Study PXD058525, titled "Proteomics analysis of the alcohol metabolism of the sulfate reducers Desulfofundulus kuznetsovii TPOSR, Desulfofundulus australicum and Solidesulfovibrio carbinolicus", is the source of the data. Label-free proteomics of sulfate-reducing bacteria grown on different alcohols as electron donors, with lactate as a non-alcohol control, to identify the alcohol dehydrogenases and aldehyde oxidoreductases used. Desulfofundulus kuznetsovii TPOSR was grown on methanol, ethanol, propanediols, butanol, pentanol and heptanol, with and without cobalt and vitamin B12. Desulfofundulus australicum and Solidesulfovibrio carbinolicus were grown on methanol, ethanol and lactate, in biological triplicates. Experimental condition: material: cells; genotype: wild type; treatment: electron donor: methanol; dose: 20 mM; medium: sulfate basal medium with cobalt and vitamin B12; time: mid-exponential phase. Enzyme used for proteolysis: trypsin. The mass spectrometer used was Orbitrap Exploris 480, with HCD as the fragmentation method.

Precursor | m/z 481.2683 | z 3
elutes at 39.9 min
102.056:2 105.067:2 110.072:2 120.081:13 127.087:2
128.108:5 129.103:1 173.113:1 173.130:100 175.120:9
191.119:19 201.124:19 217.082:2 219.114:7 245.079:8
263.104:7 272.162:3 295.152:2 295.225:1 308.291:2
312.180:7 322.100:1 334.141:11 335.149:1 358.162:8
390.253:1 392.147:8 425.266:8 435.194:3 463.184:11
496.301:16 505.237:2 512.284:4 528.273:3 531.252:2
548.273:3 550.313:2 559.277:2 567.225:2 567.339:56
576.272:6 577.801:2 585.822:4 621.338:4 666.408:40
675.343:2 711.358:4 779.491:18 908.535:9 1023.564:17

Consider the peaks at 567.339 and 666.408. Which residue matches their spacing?
The gap is 99.069, which matches valine (V), residue mass 99.068.

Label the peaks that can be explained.
175.120 y1+ | 312.180 y2+ | 425.266 y3+ | 496.301 y4+ | 567.339 y5+ | 666.408 y6+ | 779.491 y7+ | 390.253 y7++ | 908.535 y8+ | 1023.564 y9+ | 512.284 y9++ | 585.822 y10++ | 621.338 y11++ | 201.124 b2+ | 272.162 b3+ | 295.152 y2-NH3+ | 550.313 y5-NH3+ | 173.130 a2+ | 191.119 int(AF-CO) | 217.082 int(DE-CO) | 219.114 int(AF) | 245.079 int(DE) | 263.104 int(FD) | 334.141 int(AFD) | 358.162 int(DEL) | 392.147 int(FDE) | 463.184 int(AFDE) | 102.056 immonium E | 110.072 immonium H | 120.081 immonium F

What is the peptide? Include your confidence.
SIAFDELVAALHR
Match confidence: very high
Not ruled out: none

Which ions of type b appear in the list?
b2 and b3.

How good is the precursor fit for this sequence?
Computed m/z 481.2648, giving +7.3 ppm error.

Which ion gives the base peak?
At m/z 173.130 the ion is a2+, which denotes the first 2 residues (SI), charge 1+, minus CO.